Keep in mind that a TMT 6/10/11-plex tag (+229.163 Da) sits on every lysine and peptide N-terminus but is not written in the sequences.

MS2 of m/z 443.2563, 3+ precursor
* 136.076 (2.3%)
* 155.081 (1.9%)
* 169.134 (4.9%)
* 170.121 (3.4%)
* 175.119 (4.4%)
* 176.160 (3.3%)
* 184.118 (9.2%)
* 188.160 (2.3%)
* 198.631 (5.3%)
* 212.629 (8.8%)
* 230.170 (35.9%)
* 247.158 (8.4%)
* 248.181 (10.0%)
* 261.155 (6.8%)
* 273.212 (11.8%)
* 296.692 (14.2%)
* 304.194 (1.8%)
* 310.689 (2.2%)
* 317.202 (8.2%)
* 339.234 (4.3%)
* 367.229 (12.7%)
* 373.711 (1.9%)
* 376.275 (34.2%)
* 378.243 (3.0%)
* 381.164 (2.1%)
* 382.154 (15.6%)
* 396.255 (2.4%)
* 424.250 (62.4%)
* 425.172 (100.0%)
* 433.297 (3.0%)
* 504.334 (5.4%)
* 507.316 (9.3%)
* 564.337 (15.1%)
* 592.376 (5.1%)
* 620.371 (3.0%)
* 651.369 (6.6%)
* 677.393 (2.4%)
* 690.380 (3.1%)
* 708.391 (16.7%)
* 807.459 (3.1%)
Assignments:
376.275: y1 +K
507.316: y2 +M
564.337: y3 +G
651.369: y4 +S
708.391: y5 +G
807.459: y6 +V
367.229: b1 +H
184.118: b1++
424.250: b2 +G
212.629: b2++
261.155: b3++ +P
620.371: b4 +V
310.689: b4++
677.393: b5 +G
690.380: y5-H2O
373.711: b6-H2O++
339.234: a1
396.255: a2
592.376: a4
155.081: internal-GP
230.170: tag ion
First choice: HGPVGSGMK 99%
Mods: only the fixed ones; Calculated mass: 1326.7484 Da; Error: -1.0 ppm; Cleavages seen: 8 of 8; Measured neutral mass: 1326.747 Da

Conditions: In terms of species, the sample is from Drosophila melanogaster. The study asks how the skeletal muscle proteome of Drosophila changes with age, as part of work on the ubiquitin-conjugating enzyme UBE2D/eff in proteostasis. Thoraces from young (1-week) and old (8-week) male w1118 flies (5 biological replicates each) were TMT-labelled, pooled and fractionated, so every run holds all samples. Experimental condition: run type: fraction series; strain: w1118; material: thorax (skeletal muscle), male; mixed conditions: age 1 week and 8 weeks; fraction: 10. The protease used was trypsin. The instrument was Orbitrap Fusion, and the fragmentation method was HCD.